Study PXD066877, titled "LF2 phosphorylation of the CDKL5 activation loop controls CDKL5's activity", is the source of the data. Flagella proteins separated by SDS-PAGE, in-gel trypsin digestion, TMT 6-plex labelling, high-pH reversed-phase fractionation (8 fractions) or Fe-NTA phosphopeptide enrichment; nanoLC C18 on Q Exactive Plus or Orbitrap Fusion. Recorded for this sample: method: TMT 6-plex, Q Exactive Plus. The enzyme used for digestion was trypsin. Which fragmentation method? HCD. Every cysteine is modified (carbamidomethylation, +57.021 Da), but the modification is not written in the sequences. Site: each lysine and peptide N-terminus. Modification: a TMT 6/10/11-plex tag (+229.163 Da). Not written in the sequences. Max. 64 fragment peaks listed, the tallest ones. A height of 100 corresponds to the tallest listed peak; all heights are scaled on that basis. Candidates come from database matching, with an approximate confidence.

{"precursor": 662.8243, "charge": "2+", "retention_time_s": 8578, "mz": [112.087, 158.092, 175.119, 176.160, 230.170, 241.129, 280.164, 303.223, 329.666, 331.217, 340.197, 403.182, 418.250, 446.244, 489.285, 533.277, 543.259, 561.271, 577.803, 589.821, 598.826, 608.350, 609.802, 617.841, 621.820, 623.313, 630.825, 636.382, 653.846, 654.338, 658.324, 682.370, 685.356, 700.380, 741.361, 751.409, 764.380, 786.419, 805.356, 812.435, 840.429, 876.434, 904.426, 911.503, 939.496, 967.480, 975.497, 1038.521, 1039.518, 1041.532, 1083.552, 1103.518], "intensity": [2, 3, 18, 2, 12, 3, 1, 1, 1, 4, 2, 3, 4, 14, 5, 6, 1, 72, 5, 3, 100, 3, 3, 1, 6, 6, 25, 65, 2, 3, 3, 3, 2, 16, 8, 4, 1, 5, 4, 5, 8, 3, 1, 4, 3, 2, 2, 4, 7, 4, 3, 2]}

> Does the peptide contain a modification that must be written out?
Yes, the peptide bears oxidation on M5 and oxidation on M8.

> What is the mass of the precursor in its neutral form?
It is 1323.634 Da, since (m/z − 1.00728) × 2 gives that value.

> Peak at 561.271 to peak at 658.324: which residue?
It works out to 97.053, which fits proline (P) (residue mass 97.053).

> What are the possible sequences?
TDDPM[+15.9949]VVM[+15.9949]R
Reliability: near certain
Other contenders: none close

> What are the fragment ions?
112.087 (R-17 immonium), 158.092 (y1-17), 175.119 (y1), 230.170 (cleaved tag), 303.223 (a1), 331.217 (b1), 418.250 (a2), 446.244 (b2), 533.277 (a3), 543.259 (b3-18), 561.271 (b3), 630.825 (precursor-64^2), 658.324 (b4), 700.380 (y6-64), 741.361 (b5-64), 764.380 (y6), 805.356 (b5), 840.429 (b6-64), 876.434 (a6), 904.426 (b6), 939.496 (b7-64)

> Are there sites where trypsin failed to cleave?
No, none.

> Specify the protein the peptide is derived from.
cGMP-dependent protein kinase (CL-PK2, Q9FXQ0), residues 599 to 607 (not unique: other genes encoding it, 2).

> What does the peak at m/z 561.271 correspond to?
m/z 561.271 is assigned as b3, that is, the first 3 residues (TDD), charge 1+.